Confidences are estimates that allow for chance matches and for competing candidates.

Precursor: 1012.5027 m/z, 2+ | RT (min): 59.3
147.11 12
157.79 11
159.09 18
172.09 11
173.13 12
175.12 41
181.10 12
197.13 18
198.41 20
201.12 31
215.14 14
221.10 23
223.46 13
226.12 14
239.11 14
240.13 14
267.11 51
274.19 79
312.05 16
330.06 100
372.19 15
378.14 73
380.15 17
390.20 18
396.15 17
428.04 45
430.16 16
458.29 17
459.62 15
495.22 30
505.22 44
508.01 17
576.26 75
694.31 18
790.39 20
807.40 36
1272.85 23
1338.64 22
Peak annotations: y5+ 576.26 | b3-H2O+ 378.14 | b2+ 267.11 | y4+ 505.22 | b7+ 807.40 | b4+ 495.22 | y7+ 790.39 | b6+ 694.31 | internal-TI-H2O 197.13 | y3+ 390.20 | b3+ 396.15 | internal-ADQD 430.16 | y3-H2O+ 372.19 | internal-TI 215.14 | a2+ 239.11 | y1+ 147.11
Interpretation: HEEVQALLGDAATIADQDK - secure
Mods: none
Monoisotopic mass: 2022.9858 Da
Mass error: +2.5 ppm
Share of listed intensity explained: 45%
Observed mass: 2022.991 Da
Residues the ladder does not order: H1-E2, Q5-A6, L8-A12, T13-I14, Q17-D18

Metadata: Proteins were proteolysed with trypsin.